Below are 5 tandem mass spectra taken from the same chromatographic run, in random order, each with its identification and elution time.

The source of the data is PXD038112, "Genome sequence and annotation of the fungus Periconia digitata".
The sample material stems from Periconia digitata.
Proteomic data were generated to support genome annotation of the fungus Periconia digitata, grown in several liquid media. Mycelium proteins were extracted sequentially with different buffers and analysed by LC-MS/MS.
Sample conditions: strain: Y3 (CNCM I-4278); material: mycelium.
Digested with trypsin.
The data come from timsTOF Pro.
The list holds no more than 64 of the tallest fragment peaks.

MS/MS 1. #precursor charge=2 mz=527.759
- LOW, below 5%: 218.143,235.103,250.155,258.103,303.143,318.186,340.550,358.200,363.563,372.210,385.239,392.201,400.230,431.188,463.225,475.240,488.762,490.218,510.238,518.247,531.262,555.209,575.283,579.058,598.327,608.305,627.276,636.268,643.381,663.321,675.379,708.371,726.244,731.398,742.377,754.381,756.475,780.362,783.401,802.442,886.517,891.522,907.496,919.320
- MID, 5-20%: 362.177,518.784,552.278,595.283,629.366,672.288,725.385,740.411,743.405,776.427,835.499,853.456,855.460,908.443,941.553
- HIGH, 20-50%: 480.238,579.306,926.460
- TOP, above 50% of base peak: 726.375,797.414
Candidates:
- GAEAFVDFAK [99%]
Fragment ions:
- y4, 480.238
- y5, 579.306
- y6, 726.375
- y7, 797.414
- y8, 926.460
- b3, 258.103
- b6, 575.283
- y4-NH3, 463.225
- y6-H2O, 708.371
- y8-H2O, 908.443
- b7-H2O, 672.288
tR = 28.3 min

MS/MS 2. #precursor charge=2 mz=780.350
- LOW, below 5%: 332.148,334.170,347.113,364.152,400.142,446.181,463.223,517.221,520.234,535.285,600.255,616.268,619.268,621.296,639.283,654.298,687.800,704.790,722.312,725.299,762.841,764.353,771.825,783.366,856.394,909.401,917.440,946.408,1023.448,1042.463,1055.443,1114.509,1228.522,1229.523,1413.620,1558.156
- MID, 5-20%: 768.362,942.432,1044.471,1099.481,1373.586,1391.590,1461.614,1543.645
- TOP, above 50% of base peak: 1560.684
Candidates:
- VSGSDATSSFDSPFR [99%]
Fragment ions:
- y5, 621.296
- y6, 768.362
- y8, 942.432
- y10, 1114.509
- y11, 1229.523
- y13, 1373.586
- b5, 446.181
- b6, 517.221
- b7-H2O, 600.255
- prec-NH3++, 771.825
tR = 26.8 min

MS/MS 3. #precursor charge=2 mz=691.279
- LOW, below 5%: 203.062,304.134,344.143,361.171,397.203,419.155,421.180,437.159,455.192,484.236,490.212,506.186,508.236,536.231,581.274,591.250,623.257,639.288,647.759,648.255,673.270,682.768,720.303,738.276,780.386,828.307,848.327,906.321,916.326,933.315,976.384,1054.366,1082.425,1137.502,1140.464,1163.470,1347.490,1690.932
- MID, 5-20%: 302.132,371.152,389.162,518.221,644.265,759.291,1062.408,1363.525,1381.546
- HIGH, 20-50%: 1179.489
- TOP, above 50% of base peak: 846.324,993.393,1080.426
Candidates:
- SDVSFSDC[Carbamidomethyl]SSYK [99%]
Fragment ions:
- y3, 397.203
- y4, 484.236
- y5, 644.265
- y6, 759.291
- y7, 846.324
- y8, 993.393
- y9, 1080.426
- y10, 1179.489
- y11++, 647.759
- b2, 203.062
- b3, 302.132
- b4, 389.162
- b5, 536.231
- b6, 623.257
- y7-H2O, 828.307
- y9-H2O, 1062.408
- b4-H2O, 371.152
- b5-H2O, 518.221
- b10-H2O, 1054.366
- a4, 361.171
- a5, 508.236
- prec-NH3++, 682.768
- prec, 1381.546
tR = 16.5 min

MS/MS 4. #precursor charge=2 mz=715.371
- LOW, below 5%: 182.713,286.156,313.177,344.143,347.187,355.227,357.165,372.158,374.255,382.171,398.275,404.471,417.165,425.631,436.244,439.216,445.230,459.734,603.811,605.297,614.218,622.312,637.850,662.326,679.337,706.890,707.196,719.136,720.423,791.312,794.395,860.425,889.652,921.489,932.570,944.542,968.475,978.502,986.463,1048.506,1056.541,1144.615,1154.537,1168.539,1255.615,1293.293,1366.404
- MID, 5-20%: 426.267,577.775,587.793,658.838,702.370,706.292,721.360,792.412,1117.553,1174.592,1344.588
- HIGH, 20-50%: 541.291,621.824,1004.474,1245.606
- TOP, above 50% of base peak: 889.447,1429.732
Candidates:
- IAAGLDPATC[Carbamidomethyl]SVVR [99%]
Fragment ions:
- y6, 721.360
- y7, 792.412
- y8, 889.447
- y8++, 445.230
- y9, 1004.474
- y10, 1117.553
- y11, 1174.592
- y11++, 587.793
- y12, 1245.606
- y13++, 658.838
- b5, 426.267
- b6, 541.291
- b13, 1255.615
- y9-H2O, 986.463
- a5, 398.275
- prec, 1429.732
tR = 25.0 min

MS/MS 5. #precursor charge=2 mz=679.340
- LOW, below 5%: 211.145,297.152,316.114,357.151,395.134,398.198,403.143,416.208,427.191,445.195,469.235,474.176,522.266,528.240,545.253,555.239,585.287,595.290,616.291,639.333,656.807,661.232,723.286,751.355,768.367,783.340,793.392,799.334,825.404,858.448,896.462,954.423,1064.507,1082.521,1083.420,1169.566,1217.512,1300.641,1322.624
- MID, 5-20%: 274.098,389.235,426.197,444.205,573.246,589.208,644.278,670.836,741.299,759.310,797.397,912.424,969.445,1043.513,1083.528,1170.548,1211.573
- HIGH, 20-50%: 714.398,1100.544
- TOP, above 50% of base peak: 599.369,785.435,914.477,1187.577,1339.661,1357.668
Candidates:
- GLSGEEADPIIEK [99%]
Fragment ions:
- y3, 389.235
- y5, 599.369
- y6, 714.398
- y7, 785.435
- y8, 914.477
- y9, 1043.513
- y9++, 522.266
- y10, 1100.544
- y11, 1187.577
- y12, 1300.641
- b5, 444.205
- b6, 573.246
- b7, 644.278
- b8, 759.310
- b10, 969.445
- b11, 1082.521
- b12, 1211.573
- y8-H2O, 896.462
- y10-NH3, 1083.528
- y11-H2O, 1169.566
- y11-NH3, 1170.548
- y11-H2O++, 585.287
- b4-H2O, 297.152
- b5-H2O, 426.197
- b6-H2O, 555.239
- b8-H2O, 741.299
- b11-H2O, 1064.507
- a5, 416.208
- a6, 545.253
- a7, 616.291
- prec-NH3++, 670.836
- prec, 1357.668
- int. GEE, 316.114
- int. SGEE, 403.143
tR = 22.2 min